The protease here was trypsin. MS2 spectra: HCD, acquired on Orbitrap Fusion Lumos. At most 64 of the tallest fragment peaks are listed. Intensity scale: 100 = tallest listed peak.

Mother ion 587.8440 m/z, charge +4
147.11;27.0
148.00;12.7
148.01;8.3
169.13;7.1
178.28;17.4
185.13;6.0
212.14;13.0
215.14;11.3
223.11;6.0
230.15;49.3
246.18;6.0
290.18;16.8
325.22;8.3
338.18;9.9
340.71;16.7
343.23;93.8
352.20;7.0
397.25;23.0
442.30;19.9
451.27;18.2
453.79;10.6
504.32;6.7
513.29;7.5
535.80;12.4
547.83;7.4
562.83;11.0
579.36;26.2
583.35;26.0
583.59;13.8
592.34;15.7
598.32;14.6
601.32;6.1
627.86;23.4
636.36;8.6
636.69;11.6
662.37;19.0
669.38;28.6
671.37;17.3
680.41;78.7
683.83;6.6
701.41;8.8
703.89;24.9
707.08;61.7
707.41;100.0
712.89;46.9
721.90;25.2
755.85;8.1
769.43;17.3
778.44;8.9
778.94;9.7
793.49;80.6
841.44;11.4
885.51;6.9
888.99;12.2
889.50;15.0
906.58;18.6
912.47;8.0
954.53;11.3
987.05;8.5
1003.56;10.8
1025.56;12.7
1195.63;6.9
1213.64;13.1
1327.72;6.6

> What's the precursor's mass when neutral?
2347.347 Da, where the mass equals 4 times (m/z − 1.00728).

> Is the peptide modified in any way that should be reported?
Negative.

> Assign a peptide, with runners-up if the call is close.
{"TKIEEARELLASTILTHVPVK": "firm"}

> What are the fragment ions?
147.11 -> y1, 246.18 -> y2, 442.30 -> y4, 579.36 -> y5, 290.18 -> y5++, 680.41 -> y6, 340.71 -> y6++, 793.49 -> y7, 397.25 -> y7++, 906.58 -> y8, 453.79 -> y8++, 504.32 -> y9++, 547.83 -> y10++, 583.35 -> y11++, 707.08 -> y19+++, 230.15 -> b2, 343.23 -> b3, 601.32 -> b5, 535.80 -> b9++, 592.34 -> b10++, 627.86 -> b11++, 671.37 -> b12++, 721.90 -> b13++, 778.44 -> b14++, 885.51 -> b16++, 636.36 -> b17+++, 1003.56 -> b18++, 669.38 -> b18+++, 212.14 -> b2-H2O, 325.22 -> b3-H2O, 662.37 -> b12-H2O++, 712.89 -> b13-H2O++, 769.43 -> b14-H2O++, 583.59 -> precursor-NH3++++, 185.13 -> internal-LA, 215.14 -> internal-TI, 338.18 -> internal-THV, 352.20 -> internal-LTH, 451.27 -> internal-LTHV, 636.69 -> b17+++ isotope, 707.41 -> y19+++ isotope, 778.94 -> b14++ isotope

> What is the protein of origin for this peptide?
DNA-directed RNA polymerase III subunit RPC2 (POLR3B, Q9NW08, Homo sapiens), residues 304 to 324; the same sequence is also encoded elsewhere (other genes: 1).

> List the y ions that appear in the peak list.
y1, y2, y4, y5, y6, y7, y8, y9, y10, y11 and y19.

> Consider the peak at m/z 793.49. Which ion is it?
The ion at m/z 793.49 is y7, corresponding to the last 7 residues (LTHVPVK), charge 1+.

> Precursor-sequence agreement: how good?
Compared with the calculated m/z (587.8442), the error amounts to -0.3 ppm.